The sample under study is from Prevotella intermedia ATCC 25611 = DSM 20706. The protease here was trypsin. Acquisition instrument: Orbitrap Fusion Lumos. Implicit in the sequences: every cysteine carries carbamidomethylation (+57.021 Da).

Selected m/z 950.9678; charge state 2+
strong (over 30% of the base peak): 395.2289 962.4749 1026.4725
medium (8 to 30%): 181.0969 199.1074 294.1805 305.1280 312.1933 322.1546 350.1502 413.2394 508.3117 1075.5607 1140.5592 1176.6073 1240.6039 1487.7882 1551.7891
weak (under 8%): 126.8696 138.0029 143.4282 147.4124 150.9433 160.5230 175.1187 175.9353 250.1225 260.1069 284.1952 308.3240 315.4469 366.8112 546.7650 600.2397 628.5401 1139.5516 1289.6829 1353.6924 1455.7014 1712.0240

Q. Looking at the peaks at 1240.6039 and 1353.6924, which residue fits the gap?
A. The match is leucine or isoleucine (L/I): gap 113.0885, residue mass 113.0841.

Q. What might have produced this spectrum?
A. WYPTITIPVMVYM(ox)DR
Certainty: high
Competing matches: WYPTITIPVM(ox)VYMDR - very low
The site of the modification is ambiguous.

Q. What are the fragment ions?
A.
y(1) 175.1187
internal-PTI-H2O 294.1805
internal-PTI 312.1933
a(2) 322.1546
b(2) 350.1502
internal-PTIT 413.2394
y(4) 600.2397
y(8)-CH4SO 962.4749
y(8) 1026.4725
y(9)-CH4SO 1075.5607
y(9) 1139.5516
y(9) isotope 1140.5592
y(10)-CH4SO 1176.6073
y(10) 1240.6039
y(11)-CH4SO 1289.6829
y(11) 1353.6924
y(13)-CH4SO 1487.7882
y(13) 1551.7891

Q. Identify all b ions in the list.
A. b2.

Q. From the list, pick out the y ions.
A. y1, y4, y8, y9, y10, y11 and y13.

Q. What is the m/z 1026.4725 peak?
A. m/z 1026.4725 is labelled y(8), which refers to the last 8 residues (PVMVYMDR), charge 1+.